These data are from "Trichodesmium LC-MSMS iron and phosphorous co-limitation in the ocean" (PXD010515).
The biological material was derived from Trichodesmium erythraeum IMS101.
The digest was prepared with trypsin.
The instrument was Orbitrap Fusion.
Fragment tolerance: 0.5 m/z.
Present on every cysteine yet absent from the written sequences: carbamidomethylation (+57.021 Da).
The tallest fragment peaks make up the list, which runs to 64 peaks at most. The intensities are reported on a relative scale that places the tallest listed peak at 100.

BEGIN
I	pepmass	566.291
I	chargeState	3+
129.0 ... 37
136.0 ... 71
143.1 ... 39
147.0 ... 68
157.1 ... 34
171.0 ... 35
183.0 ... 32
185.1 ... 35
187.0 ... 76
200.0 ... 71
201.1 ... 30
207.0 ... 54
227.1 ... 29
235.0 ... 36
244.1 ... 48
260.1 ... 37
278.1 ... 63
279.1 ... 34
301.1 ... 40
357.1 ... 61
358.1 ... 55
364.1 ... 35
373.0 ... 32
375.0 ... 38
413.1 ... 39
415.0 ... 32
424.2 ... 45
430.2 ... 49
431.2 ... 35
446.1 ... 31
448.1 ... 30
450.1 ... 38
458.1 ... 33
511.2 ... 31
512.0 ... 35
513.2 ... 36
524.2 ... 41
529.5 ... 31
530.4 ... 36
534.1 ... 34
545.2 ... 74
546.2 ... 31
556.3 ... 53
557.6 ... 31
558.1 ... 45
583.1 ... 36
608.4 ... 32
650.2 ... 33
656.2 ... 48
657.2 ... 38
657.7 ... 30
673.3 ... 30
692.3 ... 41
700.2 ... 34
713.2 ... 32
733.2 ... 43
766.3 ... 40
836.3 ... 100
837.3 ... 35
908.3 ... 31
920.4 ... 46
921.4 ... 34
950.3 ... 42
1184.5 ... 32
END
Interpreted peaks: y1+ at 147.0; y2+ at 260.1; y3+ at 357.1; y4+ at 458.1; y5+ at 545.2; y6+ at 673.3; y7+ at 836.3; y8+ at 950.3; y10+ at 1184.5; b2+ at 187.0; b3+ at 301.1; b5+ at 513.2; y1-H2O+ at 129.0; Imm-Y at 136.0; y5+ iso1 at 546.2; y7+ iso1 at 837.3
Leading candidate: GENIVSFNYQSTPIK
P(correct): 99%
Alternatives: n/a
Formula: C76H117N19O25
Calculated mass: 1695.8468 Da
Matched intensity: 30%
Backbone bonds with an ion: 11 of 14
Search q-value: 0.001
Organism: Trichodesmium erythraeum
Neutral mass: 1695.851 Da
Order not shown by the fragments: G1-E2, I4-V5, S6-F7